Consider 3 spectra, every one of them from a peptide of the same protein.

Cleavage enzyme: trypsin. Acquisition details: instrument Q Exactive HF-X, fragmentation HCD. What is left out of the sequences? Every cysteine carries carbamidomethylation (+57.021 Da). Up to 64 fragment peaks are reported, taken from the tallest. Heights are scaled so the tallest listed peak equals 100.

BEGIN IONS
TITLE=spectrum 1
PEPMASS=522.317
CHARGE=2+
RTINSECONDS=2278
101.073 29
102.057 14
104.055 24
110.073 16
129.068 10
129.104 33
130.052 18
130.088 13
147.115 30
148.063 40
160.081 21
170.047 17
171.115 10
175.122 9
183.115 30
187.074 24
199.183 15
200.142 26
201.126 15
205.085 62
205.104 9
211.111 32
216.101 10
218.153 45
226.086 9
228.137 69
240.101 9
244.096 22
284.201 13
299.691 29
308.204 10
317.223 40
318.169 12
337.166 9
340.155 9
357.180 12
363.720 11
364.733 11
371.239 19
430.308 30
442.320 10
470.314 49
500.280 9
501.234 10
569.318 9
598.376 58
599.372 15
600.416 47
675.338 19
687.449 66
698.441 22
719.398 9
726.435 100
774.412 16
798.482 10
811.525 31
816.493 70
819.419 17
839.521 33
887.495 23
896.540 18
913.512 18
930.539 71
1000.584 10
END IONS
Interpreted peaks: 102.057 imm E; 129.104 y_1-18; 130.088 y_1-17; 147.115 y_1; 200.142 a_2; 201.126 y_2-17; 211.111 b_2-17; 218.153 y_2; 228.137 b_2; 284.201 int GII; 317.223 y_3; 340.155 b_3-17; 357.180 b_3; 430.308 y_4; 501.234 b_5; 600.416 y_6; 687.449 y_7; 798.482 y_8-18; 816.493 y_8; 913.512 y_9-17; 930.539 y_9
Likeliest peptide: INESGIIVAK
How sure: 0.99

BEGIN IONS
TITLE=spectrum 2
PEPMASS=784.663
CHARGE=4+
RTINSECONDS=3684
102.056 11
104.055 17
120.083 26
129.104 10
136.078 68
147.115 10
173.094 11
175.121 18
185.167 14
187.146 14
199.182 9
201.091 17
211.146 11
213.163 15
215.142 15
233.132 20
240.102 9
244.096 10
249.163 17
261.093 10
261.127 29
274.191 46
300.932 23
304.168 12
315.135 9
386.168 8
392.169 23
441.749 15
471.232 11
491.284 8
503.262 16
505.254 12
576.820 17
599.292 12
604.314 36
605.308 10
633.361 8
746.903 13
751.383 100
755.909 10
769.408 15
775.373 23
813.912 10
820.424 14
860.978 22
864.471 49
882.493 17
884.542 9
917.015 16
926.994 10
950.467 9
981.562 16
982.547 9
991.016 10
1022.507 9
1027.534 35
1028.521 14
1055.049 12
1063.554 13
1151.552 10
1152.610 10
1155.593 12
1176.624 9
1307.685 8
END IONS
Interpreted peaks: 102.056 imm E; 104.055 imm M; 120.083 imm F; 136.078 imm Y; 175.121 y_1; 185.167 int LV-28; 211.146 int PL; 213.163 int LV; 261.093 int ME; 274.191 y_2; 441.749 b_8^2+; 471.232 int PLME; 491.284 b_9^2+; 503.262 y_4; 576.820 b_11^2+; 599.292 int PLMEQ; 604.314 y_5; 633.361 b_12^2+; 746.903 b_15-18^2+; 751.383 y_6; 755.909 b_15^2+; 769.408 b_7; 860.978 b_17^2+; 864.471 y_7; 882.493 b_8; 981.562 b_9; 991.016 b_19^2+; 1027.534 y_8; 1055.049 b_20^2+; 1155.593 y_9
Likeliest peptide: KGDHFALLVNGLGSTPLMEQYIFTNDVR
How sure: 0.99

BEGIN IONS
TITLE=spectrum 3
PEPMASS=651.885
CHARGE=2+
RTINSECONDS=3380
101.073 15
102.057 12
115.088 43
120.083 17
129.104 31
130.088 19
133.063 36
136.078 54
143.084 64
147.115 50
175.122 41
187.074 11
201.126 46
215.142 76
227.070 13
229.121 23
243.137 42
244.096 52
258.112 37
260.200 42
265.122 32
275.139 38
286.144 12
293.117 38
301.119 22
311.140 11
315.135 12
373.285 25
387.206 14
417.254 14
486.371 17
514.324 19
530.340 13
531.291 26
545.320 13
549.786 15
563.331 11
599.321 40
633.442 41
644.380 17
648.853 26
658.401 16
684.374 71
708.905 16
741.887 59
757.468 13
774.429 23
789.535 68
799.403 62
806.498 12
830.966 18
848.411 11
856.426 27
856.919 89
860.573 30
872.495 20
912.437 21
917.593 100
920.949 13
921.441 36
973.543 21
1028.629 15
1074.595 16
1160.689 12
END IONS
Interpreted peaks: 101.073 imm Q; 115.088 a_2; 120.083 imm F; 129.104 y_1-18; 130.088 y_1-17; 143.084 b_2; 147.115 y_1; 258.112 b_3; 260.200 y_2; 301.119 int DQG; 315.135 int ADQ; 373.285 y_3; 417.254 int GVFL; 486.371 y_4; 633.442 y_5; 789.535 y_7; 860.573 y_8; 917.593 y_9; 1028.629 y_10-17; 1160.689 y_11
Likeliest peptide: AADQGAGVFLIIK
How sure: 0.99

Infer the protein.
DhaKLM operon coactivator DhaQ (CKN69_02455, A0A4R9CMS6, Carnobacterium divergens).

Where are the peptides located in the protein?
INESGIIVAK (30-39), AADQGAGVFLIIK (92-104), KGDHFALLVNGLGSTPLMEQYIFTNDVR (250-277).

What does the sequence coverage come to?
Sequence coverage: 51/329 residues, 16%.